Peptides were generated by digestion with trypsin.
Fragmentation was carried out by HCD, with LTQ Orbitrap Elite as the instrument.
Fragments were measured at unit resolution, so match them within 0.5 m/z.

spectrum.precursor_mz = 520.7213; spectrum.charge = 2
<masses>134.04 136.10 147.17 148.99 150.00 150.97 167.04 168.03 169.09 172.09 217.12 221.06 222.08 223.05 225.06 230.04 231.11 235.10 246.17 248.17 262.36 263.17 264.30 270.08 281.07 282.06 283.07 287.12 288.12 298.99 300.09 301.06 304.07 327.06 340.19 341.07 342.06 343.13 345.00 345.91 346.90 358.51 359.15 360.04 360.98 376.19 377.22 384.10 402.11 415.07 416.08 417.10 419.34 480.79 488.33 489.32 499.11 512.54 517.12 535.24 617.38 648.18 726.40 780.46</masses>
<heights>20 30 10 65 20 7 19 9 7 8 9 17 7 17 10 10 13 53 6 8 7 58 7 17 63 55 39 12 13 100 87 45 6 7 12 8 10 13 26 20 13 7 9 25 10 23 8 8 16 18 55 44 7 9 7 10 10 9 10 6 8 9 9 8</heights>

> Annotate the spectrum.
  134.04 y1
  248.17 y2
  419.34 y5
  263.17 b2
  376.19 b3
  230.04 y2-H2O
  231.11 y2-NH3
  287.12 y3-H2O
  288.12 y3-NH3
  402.11 y5-NH3
  517.12 y6-NH3
  648.18 y7-NH3
  489.32 b4-H2O
  235.10 a2
  377.22 b3 13C

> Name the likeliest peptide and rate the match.
YVIMDGGGND
Conf.: almost certain

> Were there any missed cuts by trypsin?
No site was missed.